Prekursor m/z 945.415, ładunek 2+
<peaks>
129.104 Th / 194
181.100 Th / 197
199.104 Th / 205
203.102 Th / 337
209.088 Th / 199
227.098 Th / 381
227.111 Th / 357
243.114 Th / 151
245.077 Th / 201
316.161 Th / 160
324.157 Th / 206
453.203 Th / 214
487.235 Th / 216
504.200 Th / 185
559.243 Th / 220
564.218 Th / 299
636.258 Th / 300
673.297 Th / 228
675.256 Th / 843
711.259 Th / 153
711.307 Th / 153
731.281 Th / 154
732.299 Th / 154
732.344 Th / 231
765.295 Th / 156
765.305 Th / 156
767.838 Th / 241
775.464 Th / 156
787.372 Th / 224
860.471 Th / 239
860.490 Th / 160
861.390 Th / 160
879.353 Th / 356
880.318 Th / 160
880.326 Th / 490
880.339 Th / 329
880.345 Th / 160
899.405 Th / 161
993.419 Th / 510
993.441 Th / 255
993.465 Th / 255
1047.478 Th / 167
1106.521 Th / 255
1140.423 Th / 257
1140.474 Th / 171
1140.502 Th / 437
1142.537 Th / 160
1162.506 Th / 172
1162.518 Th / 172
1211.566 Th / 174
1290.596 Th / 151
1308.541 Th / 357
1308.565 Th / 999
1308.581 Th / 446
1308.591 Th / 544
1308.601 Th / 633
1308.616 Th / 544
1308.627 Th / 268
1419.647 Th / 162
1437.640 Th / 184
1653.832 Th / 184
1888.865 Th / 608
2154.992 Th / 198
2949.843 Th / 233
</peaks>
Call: EPEPEPAFIDEDKMDQ, 99%
Modifications: none | Molecular formula: C81H120N18O32S | Calculated monoisotopic mass: 1888.8037 Da | Bond coverage: 8 of 15 | Protein's organism: Homo sapiens | Precursor neutral mass: 1888.815 Da | Stretches of unproven order: E1-E3, P6-A7, D12-Q16
Interpreted peaks:
ion	m/z
a2	199.104
b2-H2O	209.088
y2-NH3	245.077
b4	453.203
y5	636.258
y6	765.305
y13^2	767.838
y7	880.339
y8	993.419
y9	1140.474
y11	1308.581
y12	1437.640

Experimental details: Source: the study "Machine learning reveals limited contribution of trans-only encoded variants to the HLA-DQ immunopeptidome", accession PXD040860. The sample analysed here came from Homo sapiens. Proteolytic digestion was not part of the sample preparation. The spectra were recorded on TripleTOF 5600.